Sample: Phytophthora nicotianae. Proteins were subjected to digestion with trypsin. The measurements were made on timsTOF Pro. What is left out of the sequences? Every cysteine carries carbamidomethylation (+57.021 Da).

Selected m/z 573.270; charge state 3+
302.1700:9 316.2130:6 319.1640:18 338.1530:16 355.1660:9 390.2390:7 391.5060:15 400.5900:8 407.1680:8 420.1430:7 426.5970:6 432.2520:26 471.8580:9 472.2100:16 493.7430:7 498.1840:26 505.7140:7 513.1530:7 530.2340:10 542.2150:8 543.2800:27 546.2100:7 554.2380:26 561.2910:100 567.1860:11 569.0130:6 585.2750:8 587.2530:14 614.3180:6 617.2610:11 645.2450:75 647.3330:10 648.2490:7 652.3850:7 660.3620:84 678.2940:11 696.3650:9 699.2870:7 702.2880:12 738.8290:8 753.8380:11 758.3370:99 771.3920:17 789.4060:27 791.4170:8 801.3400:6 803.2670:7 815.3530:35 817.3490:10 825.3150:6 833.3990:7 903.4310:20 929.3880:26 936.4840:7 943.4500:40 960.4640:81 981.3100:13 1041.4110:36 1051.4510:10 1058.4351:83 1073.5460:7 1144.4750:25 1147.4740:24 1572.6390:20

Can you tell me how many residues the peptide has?
Residues: 15.

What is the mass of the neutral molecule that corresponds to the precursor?
1716.788 Da, found by subtracting 1.00728 from the m/z and multiplying the difference by 3.

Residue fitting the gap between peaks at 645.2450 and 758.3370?
The observed gap, 113.0920, agrees with the residue mass of leucine or isoleucine (L/I), 113.0841.

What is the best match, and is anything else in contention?
  AHECFIGNEVELN(+0.98)GK, probability 95%

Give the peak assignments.
319.1640 = y3, 432.2520 = y4, 498.1840 = b4, 543.2800 = y5-H2O, 561.2910 = y5, 645.2450 = b5, 660.3620 = y6, 758.3370 = b6, 771.3920 = y7-H2O, 789.4060 = y7, 815.3530 = b7, 903.4310 = y8, 929.3880 = b8, 943.4500 = y9-NH3, 960.4640 = y9, 1041.4110 = b9-NH3, 1058.4351 = b9, 1073.5460 = y10

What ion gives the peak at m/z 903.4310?
Identity of m/z 903.4310: y8 - the last 8 residues (NEVELNGK), charge 1+.

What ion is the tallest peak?
m/z 561.2910 is labelled y5, which refers to the last 5 residues (ELNGK), charge 1+.

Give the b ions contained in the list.
b4, b5, b6, b7, b8 and b9.